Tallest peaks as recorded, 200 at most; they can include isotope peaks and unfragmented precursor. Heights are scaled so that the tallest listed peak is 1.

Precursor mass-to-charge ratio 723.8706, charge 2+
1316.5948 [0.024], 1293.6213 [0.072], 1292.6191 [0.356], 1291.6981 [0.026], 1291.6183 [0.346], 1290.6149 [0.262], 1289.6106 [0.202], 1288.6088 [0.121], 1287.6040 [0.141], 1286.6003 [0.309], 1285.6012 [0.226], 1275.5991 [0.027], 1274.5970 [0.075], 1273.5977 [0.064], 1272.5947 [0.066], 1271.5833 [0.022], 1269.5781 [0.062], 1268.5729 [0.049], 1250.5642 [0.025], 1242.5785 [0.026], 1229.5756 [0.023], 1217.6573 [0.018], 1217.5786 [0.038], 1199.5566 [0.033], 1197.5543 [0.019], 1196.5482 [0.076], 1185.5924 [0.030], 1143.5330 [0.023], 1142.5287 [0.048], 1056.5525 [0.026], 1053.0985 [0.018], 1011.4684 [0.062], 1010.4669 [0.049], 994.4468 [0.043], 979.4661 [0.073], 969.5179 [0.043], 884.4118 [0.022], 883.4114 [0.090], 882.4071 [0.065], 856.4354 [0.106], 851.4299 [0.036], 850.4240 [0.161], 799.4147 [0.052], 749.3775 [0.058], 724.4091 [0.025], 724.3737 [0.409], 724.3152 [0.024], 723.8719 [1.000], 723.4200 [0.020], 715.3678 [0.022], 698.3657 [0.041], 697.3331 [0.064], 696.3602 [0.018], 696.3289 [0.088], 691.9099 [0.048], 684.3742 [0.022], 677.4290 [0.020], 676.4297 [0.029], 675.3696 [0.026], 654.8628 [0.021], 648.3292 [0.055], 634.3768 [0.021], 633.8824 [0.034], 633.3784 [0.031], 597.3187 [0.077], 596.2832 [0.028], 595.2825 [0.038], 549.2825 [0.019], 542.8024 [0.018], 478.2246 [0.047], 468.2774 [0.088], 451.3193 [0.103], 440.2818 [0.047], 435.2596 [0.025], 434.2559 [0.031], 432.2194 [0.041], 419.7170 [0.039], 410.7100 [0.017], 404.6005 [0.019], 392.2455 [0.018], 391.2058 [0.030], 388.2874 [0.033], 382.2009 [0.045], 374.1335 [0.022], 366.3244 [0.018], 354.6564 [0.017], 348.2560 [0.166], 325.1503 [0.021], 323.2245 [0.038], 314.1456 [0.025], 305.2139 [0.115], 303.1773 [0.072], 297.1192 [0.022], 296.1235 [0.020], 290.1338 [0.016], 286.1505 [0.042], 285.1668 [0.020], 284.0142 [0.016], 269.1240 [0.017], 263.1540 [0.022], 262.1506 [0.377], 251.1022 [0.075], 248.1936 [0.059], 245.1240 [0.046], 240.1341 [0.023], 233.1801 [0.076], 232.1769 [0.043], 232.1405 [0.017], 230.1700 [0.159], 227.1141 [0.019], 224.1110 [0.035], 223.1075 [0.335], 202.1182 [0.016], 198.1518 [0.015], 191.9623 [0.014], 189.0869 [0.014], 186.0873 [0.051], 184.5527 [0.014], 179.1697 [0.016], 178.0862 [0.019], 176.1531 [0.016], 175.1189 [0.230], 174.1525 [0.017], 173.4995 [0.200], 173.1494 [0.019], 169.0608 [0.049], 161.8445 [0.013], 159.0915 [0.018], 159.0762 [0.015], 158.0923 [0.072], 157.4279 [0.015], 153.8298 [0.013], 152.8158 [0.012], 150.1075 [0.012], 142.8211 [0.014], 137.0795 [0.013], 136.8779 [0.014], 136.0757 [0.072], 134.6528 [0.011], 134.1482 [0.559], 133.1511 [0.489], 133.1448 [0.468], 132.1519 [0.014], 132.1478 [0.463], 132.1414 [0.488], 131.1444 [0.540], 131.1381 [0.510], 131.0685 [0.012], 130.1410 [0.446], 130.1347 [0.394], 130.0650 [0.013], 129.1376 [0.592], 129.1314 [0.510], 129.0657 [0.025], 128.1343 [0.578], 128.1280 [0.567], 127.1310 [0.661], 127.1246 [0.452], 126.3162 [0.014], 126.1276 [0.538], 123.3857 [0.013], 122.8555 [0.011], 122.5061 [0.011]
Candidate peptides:
  [TMTpro]-YETTGLSESR | very high, 99%
Modified residues: a TMTpro tag on the N-terminus | Theoretical neutral mass: 1445.7323 Da | Error: -3.9 ppm | Cleavages seen: 9 of 9 | Protein: Syntaxin-binding protein 2 (Stxbp2, Q62753) | Observed mass: 1445.727 Da | Residues whose order the peaks leave open: none
Assignments: parent++ (723.8719), reporter (127.1310), reporter (129.1376), reporter (128.1343), reporter (128.1280), reporter (134.1482), reporter (131.1444), reporter (126.1276), reporter (129.1314), reporter (131.1381), reporter (133.1511), reporter (132.1414), reporter (133.1448), reporter (132.1478), reporter (127.1246), reporter (130.1410), parent++ isotope (724.3737), reporter (130.1347), y2 (262.1506), y1 (175.1189), y8 (850.4240), cleaved tag (305.2139), b5 (856.4354), b1 (468.2774), b2 (597.3187), y9 (979.4661), y1-NH3 (158.0923), imm Y (136.0757), y7 (749.3775), y6 (648.3292), b4 (799.4147), y4 (478.2246), a1 (440.2818), y2-NH3 (245.1240), b6 (969.5179), b3 (698.3657), y8 isotope (851.4299), b8 (1185.5924), b7 (1056.5525), y2 isotope (263.1540), reporter (132.1519), imm Y isotope (137.0795)

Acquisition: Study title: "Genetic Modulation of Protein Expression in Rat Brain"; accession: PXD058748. Organism: Rattus norvegicus. Conditions of this sample: material: whole brain. The proteins were cleaved with trypsin. Instrument = Orbitrap Fusion; fragmentation = HCD.